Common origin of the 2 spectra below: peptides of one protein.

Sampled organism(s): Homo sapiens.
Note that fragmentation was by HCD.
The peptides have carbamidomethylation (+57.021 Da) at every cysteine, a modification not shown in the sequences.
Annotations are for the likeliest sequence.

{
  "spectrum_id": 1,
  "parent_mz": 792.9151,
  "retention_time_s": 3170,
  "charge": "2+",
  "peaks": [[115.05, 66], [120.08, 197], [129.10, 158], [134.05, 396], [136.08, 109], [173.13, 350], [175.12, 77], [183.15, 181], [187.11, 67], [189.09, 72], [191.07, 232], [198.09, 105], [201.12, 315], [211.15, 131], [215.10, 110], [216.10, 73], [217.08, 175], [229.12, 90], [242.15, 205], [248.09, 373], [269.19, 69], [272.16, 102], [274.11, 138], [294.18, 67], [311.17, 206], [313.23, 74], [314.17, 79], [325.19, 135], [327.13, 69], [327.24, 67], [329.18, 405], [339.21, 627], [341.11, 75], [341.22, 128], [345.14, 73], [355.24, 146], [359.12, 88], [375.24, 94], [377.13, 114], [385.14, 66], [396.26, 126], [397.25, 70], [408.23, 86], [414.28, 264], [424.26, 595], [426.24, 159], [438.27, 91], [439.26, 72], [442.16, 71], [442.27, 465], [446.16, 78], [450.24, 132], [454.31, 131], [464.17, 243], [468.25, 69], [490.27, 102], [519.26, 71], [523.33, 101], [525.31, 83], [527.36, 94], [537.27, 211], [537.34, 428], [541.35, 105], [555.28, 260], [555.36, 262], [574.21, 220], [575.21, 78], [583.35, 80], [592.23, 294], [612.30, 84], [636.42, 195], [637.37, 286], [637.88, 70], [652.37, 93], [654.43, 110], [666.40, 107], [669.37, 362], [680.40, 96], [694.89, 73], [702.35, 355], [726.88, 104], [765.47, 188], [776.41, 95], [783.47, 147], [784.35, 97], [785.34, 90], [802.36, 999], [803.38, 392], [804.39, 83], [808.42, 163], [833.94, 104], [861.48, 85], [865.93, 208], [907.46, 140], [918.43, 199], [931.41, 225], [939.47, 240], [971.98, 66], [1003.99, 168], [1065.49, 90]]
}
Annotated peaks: 134.05 y1 +D; 191.07 y2 +G; 248.09 y3 +G; 377.13 y4 +E; 464.17 y5 +S; 592.23 y6 +Q; 802.36 y8 +PI; 931.41 y9 +E; 201.12 b2 +TV; 272.16 b3 +A; 329.18 b4 +G; 442.27 b5 +I; 555.36 b6 +I; 783.47 b8 +VE; 359.12 y4-H2O; 446.16 y5-H2O; 574.21 y6-H2O; 784.35 y8-H2O; 785.34 y8-NH3; 311.17 b4-H2O; 424.26 b5-H2O; 537.34 b6-H2O; 636.42 b7-H2O; 173.13 a2; 414.28 a5; 527.36 a6; 115.05 int GG; 183.15 int PI-CO; 189.09 int SE-CO; 198.09 int QS-H2O; 211.15 int PI; 216.10 int QS; 217.08 int SE; 229.12 int VE; 242.15 int IQ; 274.11 int SEG; 327.13 int QSE-H2O; 339.21 int PIQ; 341.22 int VAGI; 345.14 int QSE; 355.24 int AGII; 426.24 int PIQS; 439.26 int IVEP; 468.25 int EPIQ; 555.28 int PIQSE; 612.30 int PIQSEG
Suggested sequence: TVAGIIVEPIQSEGGD
P(correct): 99%

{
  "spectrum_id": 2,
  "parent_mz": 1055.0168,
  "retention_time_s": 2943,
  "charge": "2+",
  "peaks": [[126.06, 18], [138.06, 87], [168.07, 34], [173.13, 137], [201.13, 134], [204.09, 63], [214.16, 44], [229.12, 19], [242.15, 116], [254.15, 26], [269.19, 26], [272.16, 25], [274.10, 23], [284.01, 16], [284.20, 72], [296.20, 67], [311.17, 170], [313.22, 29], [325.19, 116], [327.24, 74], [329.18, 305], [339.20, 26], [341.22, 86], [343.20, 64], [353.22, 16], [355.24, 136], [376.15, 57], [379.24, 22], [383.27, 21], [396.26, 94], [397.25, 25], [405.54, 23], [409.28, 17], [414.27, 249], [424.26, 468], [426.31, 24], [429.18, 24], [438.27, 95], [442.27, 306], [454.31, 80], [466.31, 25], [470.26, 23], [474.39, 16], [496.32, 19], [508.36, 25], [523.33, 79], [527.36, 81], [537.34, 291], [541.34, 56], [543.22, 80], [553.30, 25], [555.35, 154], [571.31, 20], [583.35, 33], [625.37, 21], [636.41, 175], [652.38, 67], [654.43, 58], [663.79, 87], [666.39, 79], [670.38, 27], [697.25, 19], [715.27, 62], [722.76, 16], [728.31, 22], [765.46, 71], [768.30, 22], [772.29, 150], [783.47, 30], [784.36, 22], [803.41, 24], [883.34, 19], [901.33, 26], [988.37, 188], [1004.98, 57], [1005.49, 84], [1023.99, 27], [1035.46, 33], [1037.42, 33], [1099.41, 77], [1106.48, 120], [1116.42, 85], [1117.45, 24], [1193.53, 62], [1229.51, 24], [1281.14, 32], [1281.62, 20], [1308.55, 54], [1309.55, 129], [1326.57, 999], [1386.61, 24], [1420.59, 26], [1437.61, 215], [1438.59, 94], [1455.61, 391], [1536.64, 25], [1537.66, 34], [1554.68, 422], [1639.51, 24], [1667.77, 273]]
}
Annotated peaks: 429.18 y4; 543.22 y5 +N; 715.27 y7 +GD; 772.29 y8 +G; 901.33 y9 +E; 988.37 y10 +S; 1116.42 y11 +Q; 1229.51 y12 +I; 1326.57 y13 +P; 663.79 y13++; 1455.61 y14 +E; 728.31 y14++; 1554.68 y15 +V; 1667.77 y16 +I; 201.13 b2 +TV; 272.16 b3 +A; 329.18 b4 +G; 442.27 b5 +I; 555.35 b6 +I; 654.43 b7 +V; 783.47 b8 +E; 697.25 y7-H2O; 1099.41 y11-NH3; 1308.55 y13-H2O; 1309.55 y13-NH3; 1437.61 y14-H2O; 1438.59 y14-NH3; 1537.66 y15-NH3; 254.15 b3-H2O; 311.17 b4-H2O; 424.26 b5-H2O; 537.34 b6-H2O; 636.41 b7-H2O; 765.46 b8-H2O; 173.13 a2; 414.27 a5; 527.36 a6; 214.16 int IQ-CO; 229.12 int VE; 242.15 int IQ; 284.20 int GII; 339.20 int PIQ; 341.22 int VAGI; 355.24 int AGII; 383.27 int GIIV
Suggested sequence: TVAGIIVEPIQSEGGDNHASD
P(correct): 99%

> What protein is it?
4-aminobutyrate aminotransferase, mitochondrial (ABAT, P80404).

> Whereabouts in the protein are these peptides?
TVAGIIVEPIQSEGGD (286-301), TVAGIIVEPIQSEGGDNHASD (286-306).

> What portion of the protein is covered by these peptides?
The protein has 500 residues and they cover 21 of them (4%).